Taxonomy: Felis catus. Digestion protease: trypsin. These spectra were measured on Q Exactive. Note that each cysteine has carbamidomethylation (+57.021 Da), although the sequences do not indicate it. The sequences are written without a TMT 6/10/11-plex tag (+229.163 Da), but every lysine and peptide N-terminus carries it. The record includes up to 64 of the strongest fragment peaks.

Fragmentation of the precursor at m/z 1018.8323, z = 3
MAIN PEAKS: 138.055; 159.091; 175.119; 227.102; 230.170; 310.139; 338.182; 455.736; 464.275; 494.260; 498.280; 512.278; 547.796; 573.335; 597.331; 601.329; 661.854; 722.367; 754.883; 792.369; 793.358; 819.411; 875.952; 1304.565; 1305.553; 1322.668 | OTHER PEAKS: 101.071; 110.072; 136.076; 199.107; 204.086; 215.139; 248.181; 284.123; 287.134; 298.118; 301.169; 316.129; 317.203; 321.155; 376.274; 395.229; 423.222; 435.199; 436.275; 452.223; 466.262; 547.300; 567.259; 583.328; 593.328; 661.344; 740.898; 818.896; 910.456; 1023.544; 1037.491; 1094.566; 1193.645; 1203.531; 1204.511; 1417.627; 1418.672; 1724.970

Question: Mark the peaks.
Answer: y2 338.18 | b8^2 547.80 | b3 601.33 | b10^2 661.85 | b6^2 455.74 | b12^2 819.41 | b9^2 597.33 | cleaved tag 230.17 | y6 792.37 | b7^2 512.28 | y1 175.12 | imm. W 159.09 | b2 464.28 | a3 573.34 | int PPD 310.14 | b11^2 754.88 | int PPDIA 494.26 | int PE 227.10 | b13^2 875.95 | b10 1322.67 | y11 1304.57 | imm. H 110.07 | int PPDI 423.22 | y3 452.22 | int IT 215.14 | y10 1203.53 | b8 1094.57 | int PPDIAV 593.33 | b3-18 583.33 | b6 910.46 | b9 1193.65 | b7 1023.54 | imm. Y 136.08 | imm. Q 101.07 | int TGQ 287.13 | int PE-28 199.11 | a2 436.28 | b1 317.20 | y3-17 435.20 | y2-17 321.16 | int EW 316.13 | int EW-18 298.12 | b3^2 301.17

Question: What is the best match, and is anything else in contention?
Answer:
1. SFHPPDIAVEWEITGQPEPENNYR (prob. 0.99)

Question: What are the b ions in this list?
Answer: b1, b2, b3, b6, b7, b8, b9, b10, b11, b12 and b13.

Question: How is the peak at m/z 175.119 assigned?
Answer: m/z 175.119 corresponds to y1, i.e. the last residue (R), charge 1+.